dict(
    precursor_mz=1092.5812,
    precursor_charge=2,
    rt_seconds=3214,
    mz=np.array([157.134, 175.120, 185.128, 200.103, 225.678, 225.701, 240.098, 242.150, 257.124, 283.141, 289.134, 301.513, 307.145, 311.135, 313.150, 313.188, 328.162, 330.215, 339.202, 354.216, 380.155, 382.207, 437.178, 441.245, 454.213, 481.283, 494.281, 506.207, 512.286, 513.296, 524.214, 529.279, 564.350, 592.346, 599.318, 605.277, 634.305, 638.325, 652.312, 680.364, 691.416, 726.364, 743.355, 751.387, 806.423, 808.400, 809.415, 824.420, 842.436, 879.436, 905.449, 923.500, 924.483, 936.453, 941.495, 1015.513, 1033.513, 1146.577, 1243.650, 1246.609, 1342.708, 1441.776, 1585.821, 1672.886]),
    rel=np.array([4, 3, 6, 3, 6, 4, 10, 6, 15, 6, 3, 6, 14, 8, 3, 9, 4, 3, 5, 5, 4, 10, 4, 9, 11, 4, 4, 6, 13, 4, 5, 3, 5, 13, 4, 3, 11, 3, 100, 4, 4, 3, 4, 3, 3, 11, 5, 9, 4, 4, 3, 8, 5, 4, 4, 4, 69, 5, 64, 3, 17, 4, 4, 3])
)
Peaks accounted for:
157.134: a2
185.128: b2
200.103: int(QA)
242.150: int(LQ)
257.124: int(QQ)
283.141: int(PGAG)
289.134: y2-H2O
307.145: y2
313.188: b3
328.162: int(QQA)
339.202: int(LPGA)
382.207: int(PGAGV)
437.178: y3-NH3
441.245: b4
454.213: y3
494.281: b5-H2O
506.207: int(PTFC(cam))
512.286: b5
599.318: b6
634.305: y5-H2O
638.325: b7-H2O
652.312: y5
743.355: b8
751.387: y6
808.400: y7
824.420: b9-H2O
842.436: b9
879.436: y8
923.500: b10-H2O
924.483: b10-NH3
936.453: y9
941.495: b10
1015.513: y10-H2O
1033.513: y10
1146.577: y11
1243.650: y12
1342.708: y13
1441.776: y14
1585.821: y16
1672.886: y17
Best hit: ALQQASGSVVPLPGAGVPTFC(cam)K
Est. probability: 0.99
Backbone bonds with an ion: 17 of 21; Protein: Tat pathway signal protein (OGH68_21995, A0ABY6IA41); Position in protein: 239-260; Organism: Streptomyces peucetius

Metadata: Species: Streptomyces peucetius subsp. caesius. The digestion used trypsin. Spectra were acquired by HCD fragmentation; the instrument was Q Exactive HF.